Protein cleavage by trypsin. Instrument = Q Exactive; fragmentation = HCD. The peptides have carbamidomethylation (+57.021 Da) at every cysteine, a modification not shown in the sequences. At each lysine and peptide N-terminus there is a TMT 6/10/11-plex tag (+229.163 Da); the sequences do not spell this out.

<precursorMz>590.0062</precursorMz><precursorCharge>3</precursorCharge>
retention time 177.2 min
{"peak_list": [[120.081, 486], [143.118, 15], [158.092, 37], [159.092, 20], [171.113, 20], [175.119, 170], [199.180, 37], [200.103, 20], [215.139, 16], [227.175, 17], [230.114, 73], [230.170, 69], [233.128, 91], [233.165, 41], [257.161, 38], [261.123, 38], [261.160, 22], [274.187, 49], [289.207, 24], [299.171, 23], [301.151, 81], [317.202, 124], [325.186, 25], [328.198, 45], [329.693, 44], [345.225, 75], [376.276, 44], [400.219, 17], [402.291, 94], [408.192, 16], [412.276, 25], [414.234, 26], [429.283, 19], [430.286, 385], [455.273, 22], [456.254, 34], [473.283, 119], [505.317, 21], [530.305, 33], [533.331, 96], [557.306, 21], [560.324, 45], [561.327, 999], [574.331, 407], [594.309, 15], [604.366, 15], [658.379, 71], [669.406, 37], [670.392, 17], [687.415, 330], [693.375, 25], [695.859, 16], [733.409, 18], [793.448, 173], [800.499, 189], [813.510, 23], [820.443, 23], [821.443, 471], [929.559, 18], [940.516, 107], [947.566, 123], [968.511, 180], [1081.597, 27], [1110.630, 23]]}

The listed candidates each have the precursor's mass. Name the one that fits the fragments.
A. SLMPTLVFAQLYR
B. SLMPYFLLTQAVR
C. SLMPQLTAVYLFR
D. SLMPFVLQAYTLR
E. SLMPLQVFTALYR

Option: B; peptide: SLMPYFLLTQAVR. Number of matched b and y ions: 6 for A, 16 for B, 6 for C, 6 for D and 6 for E.

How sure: confident, 99%
What each peak is:
mz,ion
120.08,Imm-F
143.12,internal-AV-CO
158.09,y1-NH3
171.11,internal-AV
175.12,y1
199.18,internal-LL-CO
200.10,internal-QA
215.14,internal-LT
227.18,internal-LL
230.11,internal-TQ
230.17,tag ion
233.13,internal-PY-CO
233.17,internal-FL-CO
257.16,y2-NH3
261.12,internal-PY
261.16,internal-FL
274.19,y2
289.21,a1
299.17,internal-QAV
301.15,internal-TQA
317.20,b1
328.20,y3-NH3
345.23,y3
400.22,internal-TQAV
402.29,a2
408.19,internal-PYF
412.28,b2-H2O
414.23,internal-LTQA
430.29,b2
455.27,y4-H2O
456.25,y4-NH3
473.28,y4
533.33,a3
557.31,y5-NH3
561.33,b3
574.33,y5
658.38,b4
669.41,y6-H2O
670.39,y6-NH3
687.42,y6
793.45,a5
800.50,y7
821.44,b5
929.56,y8-H2O
940.52,a6
947.57,y8
968.51,b6
1081.60,b7
1110.63,y9